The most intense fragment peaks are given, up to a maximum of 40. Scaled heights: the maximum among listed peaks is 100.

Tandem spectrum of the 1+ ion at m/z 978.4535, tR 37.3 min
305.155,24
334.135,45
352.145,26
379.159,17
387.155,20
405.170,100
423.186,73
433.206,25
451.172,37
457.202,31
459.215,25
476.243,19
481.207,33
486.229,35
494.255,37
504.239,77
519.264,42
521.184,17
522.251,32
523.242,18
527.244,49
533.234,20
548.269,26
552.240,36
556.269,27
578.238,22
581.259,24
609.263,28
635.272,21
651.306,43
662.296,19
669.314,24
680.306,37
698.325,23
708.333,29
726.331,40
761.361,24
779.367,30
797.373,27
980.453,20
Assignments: 352.15 = b3, 405.17 = b4-H2O, 423.19 = b4, 457.20 = y4, 494.26 = a5, 504.24 = b5-H2O, 522.25 = b5, 556.27 = y5, 651.31 = b6-H2O, 669.31 = b6, 708.33 = b7-H2O, 726.33 = b7, 779.37 = b8-H2O, 797.37 = b8
Putative peptide: SYTAVFGAY - 0.99
PTMs: none | Theoretical neutral mass: 977.4494 Da | Explained intensity: 46% | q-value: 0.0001 | Protein match: CAAX prenyl protease 2 (RCE1, Q9Y256) | Residues: 235-243 | Measured neutral mass: 977.446 Da

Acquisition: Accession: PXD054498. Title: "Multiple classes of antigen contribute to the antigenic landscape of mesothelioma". Sample from Homo sapiens. Conditions of this sample: material: pleural effusion cells; clinical group: epithelioid malignant pleural mesothelioma; extract: HLA class I peptides (W6/32 immunoprecipitation). Measurement was carried out with no protease digestion. Which instrument? Bruker Daltonics timsTOF series.